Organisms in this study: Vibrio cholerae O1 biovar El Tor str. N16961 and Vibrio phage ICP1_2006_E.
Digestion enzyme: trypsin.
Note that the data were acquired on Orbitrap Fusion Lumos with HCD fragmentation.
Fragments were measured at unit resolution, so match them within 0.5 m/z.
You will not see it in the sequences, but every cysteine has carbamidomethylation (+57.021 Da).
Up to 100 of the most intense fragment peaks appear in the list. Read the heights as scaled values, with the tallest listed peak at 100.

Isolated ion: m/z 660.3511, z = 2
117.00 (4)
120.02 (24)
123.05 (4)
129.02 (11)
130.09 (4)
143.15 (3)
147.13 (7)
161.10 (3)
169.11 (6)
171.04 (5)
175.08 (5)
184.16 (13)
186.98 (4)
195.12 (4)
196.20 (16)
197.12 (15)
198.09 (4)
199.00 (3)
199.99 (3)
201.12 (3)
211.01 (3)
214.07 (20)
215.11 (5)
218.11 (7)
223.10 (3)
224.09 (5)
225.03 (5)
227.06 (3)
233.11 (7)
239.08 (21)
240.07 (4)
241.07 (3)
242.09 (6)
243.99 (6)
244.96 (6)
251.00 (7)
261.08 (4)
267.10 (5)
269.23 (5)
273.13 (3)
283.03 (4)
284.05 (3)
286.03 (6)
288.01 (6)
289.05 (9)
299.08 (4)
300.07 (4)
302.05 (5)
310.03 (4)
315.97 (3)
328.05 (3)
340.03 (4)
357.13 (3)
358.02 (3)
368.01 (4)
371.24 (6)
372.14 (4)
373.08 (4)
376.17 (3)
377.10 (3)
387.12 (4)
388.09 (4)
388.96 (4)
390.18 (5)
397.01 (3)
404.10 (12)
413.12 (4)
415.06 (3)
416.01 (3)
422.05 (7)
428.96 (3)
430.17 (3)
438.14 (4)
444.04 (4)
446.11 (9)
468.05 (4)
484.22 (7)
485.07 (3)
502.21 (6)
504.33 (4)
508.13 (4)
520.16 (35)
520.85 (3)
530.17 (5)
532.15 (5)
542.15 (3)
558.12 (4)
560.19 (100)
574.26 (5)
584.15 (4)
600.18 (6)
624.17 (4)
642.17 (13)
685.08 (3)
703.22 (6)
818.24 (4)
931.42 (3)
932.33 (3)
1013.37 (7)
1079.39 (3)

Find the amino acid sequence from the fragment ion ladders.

In neutral form, the 2+ precursor at m/z 660.3511 has a mass of 1318.688 Da.

The y ions, taken from the C-terminus, build up from water plus a proton (19.018):
y1 147.13: +128.11 = K/Q
y2 218.11: +70.98 = A
y3 289.05: +70.94 = A
y4 404.10: +115.05 = D
y6 574.26: +170.16 = a gap that may be A + V, or G + L/I (this step gives no order)
y7 703.22: +128.96 = E
y8 818.24: +115.02 = D
y9 931.42: +113.18 = L/I
Last y ion to whole peptide (MH+): 388.27 = a gap, not read here

b-ion series, N-terminus onward, starting at 1.007 (a proton):
b2 242.09: +241.08 = a gap that may be K/Q + L/I (this step gives no order)
b4 502.21: +260.12 = a gap that may be E + M, or F + L/I, or L/I + M(+15.99), or P + Y (this step gives no order)

Across the two ladders, b 242.09 to the complement of y 931.42: 147.19 = F

That gives [241.08]FLDE[170.16]DAA(K/Q); these steps do not settle the rest. Mass does not tell L from I, so L stands for either.

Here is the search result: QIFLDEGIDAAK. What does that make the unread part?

The gap of 241.08 is QI, calculated 241.143.
The gap of 170.16 is GI, calculated 170.106.
Peptide mass: 1318.677 Da (calculated).

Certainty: 99%
Labelled peaks:
imm F 120.02
y1-H2O 129.02
y1 147.13
a2 214.07
y2 218.11
b2-H2O 224.09
b2 242.09
y3 289.05
y4-NH3 387.12
y4 404.10
b4-H2O 484.22
b4 502.21
y6 574.26
b5-NH3 600.18
y7 703.22
y8 818.24
y9 931.42
b9-H2O 1013.37